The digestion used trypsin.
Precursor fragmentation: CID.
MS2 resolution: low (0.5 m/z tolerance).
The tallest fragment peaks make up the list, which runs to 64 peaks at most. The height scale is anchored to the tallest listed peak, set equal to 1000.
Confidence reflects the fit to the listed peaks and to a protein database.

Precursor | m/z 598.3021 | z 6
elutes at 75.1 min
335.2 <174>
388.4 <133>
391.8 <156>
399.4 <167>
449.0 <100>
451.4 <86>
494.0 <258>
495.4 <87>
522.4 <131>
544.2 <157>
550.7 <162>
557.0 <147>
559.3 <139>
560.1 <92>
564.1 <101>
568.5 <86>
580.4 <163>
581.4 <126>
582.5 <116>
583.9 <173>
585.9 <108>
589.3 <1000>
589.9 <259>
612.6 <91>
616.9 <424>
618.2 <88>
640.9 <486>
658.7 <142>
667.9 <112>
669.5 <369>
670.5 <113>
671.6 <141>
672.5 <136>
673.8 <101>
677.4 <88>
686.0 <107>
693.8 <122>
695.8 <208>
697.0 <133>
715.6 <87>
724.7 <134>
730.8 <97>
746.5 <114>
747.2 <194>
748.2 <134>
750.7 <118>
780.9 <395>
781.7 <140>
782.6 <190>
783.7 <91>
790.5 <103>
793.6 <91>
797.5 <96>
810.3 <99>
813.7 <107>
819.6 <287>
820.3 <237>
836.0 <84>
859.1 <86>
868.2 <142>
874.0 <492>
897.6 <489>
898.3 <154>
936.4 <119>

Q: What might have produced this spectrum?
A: IHHPDVSDSEDSKLQFHLIADAYAILGNVHSR - secure

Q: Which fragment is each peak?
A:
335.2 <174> [none]
388.4 <133> [b3+]
391.8 <156> [none]
399.4 <167> [y3+]
449.0 <100> [none]
451.4 <86> [none]
494.0 <258> [none]
495.4 <87> [none]
522.4 <131> [none]
544.2 <157> [none]
550.7 <162> [none]
557.0 <147> [none]
559.3 <139> [none]
560.1 <92> [none]
564.1 <101> [none]
568.5 <86> [none]
580.4 <163> [none]
581.4 <126> [none]
582.5 <116> [none]
583.9 <173> [none]
585.9 <108> [none]
589.3 <1000> [none]
589.9 <259> [none]
612.6 <91> [none]
616.9 <424> [b11++]
618.2 <88> [none]
640.9 <486> [none]
658.7 <142> [none]
667.9 <112> [none]
669.5 <369> [y6+]
670.5 <113> [y6+ isotope]
671.6 <141> [none]
672.5 <136> [none]
673.8 <101> [none]
677.4 <88> [none]
686.0 <107> [none]
693.8 <122> [none]
695.8 <208> [none]
697.0 <133> [none]
715.6 <87> [none]
724.7 <134> [b13++]
730.8 <97> [none]
746.5 <114> [none]
747.2 <194> [none]
748.2 <134> [none]
750.7 <118> [none]
780.9 <395> [b14++]
781.7 <140> [none]
782.6 <190> [y7+]
783.7 <91> [y7+ isotope]
790.5 <103> [none]
793.6 <91> [none]
797.5 <96> [none]
810.3 <99> [none]
813.7 <107> [none]
819.6 <287> [none]
820.3 <237> [none]
836.0 <84> [none]
859.1 <86> [none]
868.2 <142> [none]
874.0 <492> [b23+++]
897.6 <489> [b24+++]
898.3 <154> [none]
936.4 <119> [none]

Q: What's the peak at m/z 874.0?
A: The identity of the m/z 874.0 peak is b23+++: the first 23 residues (IHHPDVSDSEDSKLQFHLIADAY), charge 3+.

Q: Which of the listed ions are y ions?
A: y3, y6 and y7.

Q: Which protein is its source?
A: DnaJ-like protein subfamily C member 30 (CGI_10000691, K1QH24), residues 51 to 82; it is shared, with other genes numbering 3.